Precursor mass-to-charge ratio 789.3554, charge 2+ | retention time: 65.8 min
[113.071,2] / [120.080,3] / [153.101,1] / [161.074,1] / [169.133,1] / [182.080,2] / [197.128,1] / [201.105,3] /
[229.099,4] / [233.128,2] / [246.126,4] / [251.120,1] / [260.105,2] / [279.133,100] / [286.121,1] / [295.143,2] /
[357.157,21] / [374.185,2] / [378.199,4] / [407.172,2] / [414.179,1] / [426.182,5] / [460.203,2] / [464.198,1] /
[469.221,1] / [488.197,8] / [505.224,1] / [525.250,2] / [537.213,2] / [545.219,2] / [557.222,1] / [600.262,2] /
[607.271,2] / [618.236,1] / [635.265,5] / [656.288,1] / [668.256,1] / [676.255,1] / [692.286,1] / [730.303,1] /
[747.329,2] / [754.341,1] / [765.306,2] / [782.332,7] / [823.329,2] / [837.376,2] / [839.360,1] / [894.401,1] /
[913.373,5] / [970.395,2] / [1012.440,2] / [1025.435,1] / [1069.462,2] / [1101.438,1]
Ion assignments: F immonium = 120.080, a2 = 161.074, int(VP-CO) = 169.133, y1 = 182.080, int(VP) = 197.128, int(MP-CO) = 201.105, int(MP) = 229.099, int(MQ) = 260.105, y2 = 279.133, b3 = 286.121, int(FF) = 295.143, int(PMQ) = 357.157, y3 = 378.199, int(QMF) = 407.172, int(MFF) = 426.182, int(MPMQ) = 488.197, int(FFMV) = 525.250, b5 = 545.219, int(MFFM) = 557.222, int(PMQMF) = 635.265, b6 = 676.255, int(PMQMFF) = 782.332, b7 = 823.329, b8 = 970.395, b9 = 1101.438
Candidate peptides:
* GMPMQMFFMVVPY (confidence 0.99)
Chemical formula: C74H108N14O16S4; Monoisotopic mass: 1576.6951 Da; Cleavages seen: 9 of 12; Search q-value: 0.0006; Peptide ends: one end was not made by the enzyme

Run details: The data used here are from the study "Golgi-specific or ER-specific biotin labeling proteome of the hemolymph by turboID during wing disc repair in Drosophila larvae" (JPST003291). Biological source: Drosophila melanogaster. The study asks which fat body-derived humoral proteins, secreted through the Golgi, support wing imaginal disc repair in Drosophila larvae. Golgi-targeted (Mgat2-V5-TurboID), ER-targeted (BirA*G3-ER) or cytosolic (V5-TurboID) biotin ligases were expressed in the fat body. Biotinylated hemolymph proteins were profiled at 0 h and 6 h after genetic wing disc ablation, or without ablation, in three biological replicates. Conditions of this sample: material: larval hemolymph; genotype: fat body Mgat2-V5-TurboID (Golgi-targeted); treatment: wing disc ablation. Digestion was done with trypsin. The peptide ions were fragmented by HCD; the mass spectrometer was Q Exactive.